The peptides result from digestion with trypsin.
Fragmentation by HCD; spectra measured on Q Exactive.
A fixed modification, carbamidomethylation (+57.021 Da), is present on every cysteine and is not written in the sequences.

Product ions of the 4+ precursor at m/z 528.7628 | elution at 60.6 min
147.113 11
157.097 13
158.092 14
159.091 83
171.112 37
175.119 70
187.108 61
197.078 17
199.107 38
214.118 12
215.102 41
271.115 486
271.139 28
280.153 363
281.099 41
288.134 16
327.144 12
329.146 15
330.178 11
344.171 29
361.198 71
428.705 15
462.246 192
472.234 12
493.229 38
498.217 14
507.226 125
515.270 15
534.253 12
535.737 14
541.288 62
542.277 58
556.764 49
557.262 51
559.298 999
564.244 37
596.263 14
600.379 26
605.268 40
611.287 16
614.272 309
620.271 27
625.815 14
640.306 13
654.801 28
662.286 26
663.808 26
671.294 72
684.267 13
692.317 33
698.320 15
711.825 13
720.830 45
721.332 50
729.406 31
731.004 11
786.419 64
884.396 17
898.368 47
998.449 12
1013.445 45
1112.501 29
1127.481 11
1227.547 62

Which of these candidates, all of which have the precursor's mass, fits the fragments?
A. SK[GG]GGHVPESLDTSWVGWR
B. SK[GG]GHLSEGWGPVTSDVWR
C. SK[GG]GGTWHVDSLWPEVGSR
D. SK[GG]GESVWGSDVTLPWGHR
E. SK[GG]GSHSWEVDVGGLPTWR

E
Count of matched b and y ions: 4 for A, 3 for B, 2 for C, 2 for D and 20 for E.

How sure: confident, 99%
Fragment annotation: 157.097 int. VG, 158.092 y1-NH3, 159.091 immonium W, 171.112 int. GL, 175.119 y1, 187.108 int. VD-CO, 199.107 int. PT, 214.118 int. VGG, 215.102 int. VD, 280.153 y4++, 288.134 int. TW, 329.146 int. DVGG, 330.178 b2, 344.171 y2-NH3, 361.198 y2, 462.246 y3, 498.217 b8-H2O++, 507.226 b8++, 541.288 y4-H2O, 542.277 y4-NH3, 556.764 b9++, 557.262 b9++ M+1, 559.298 y4, 605.268 b10-H2O++, 611.287 b5, 614.272 b10++, 654.801 b11-H2O++, 663.808 b11++, 692.317 b12++, 698.320 b6, 711.825 b13-H2O++, 720.830 b13++, 721.332 b13++ M+1, 729.406 y6, 786.419 y7, 884.396 b7, 1013.445 b8, 1112.501 b9, 1227.547 b10